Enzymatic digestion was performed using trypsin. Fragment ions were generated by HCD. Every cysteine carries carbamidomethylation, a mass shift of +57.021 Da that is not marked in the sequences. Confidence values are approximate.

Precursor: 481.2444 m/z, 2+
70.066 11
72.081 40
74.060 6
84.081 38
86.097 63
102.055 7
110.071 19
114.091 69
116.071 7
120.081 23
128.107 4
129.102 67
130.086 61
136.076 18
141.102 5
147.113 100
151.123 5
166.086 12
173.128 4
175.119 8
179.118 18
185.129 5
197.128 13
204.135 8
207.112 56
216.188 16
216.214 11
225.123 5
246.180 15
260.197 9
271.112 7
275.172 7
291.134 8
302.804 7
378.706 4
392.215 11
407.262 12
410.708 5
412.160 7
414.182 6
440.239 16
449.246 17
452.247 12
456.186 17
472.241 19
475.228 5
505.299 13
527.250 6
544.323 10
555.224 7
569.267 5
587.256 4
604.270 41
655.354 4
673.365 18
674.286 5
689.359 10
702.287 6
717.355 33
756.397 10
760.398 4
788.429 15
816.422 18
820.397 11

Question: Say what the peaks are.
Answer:
ion	m/z
imm(V)	72.08
imm(K-NH3)	84.08
imm(L/I)	86.10
imm(E)	102.06
imm(H)	110.07
a1	114.09
imm(F)	120.08
y1-H2O	129.10
y1-NH3	130.09
y1	147.11
b2-CH4SO	225.12
y2	260.20
b2-H2O	271.11
y6-CH4SO^2	378.71
y3	407.26
y6^2	410.71
p-CH4SO^2	449.25
p-H2O^2	472.24
y4	544.32
b4	555.22
y5-H2O	655.35
y5	673.37
b5	702.29
y6	820.40

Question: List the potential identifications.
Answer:
1. (ac)-VM(ox)EHFIK 90%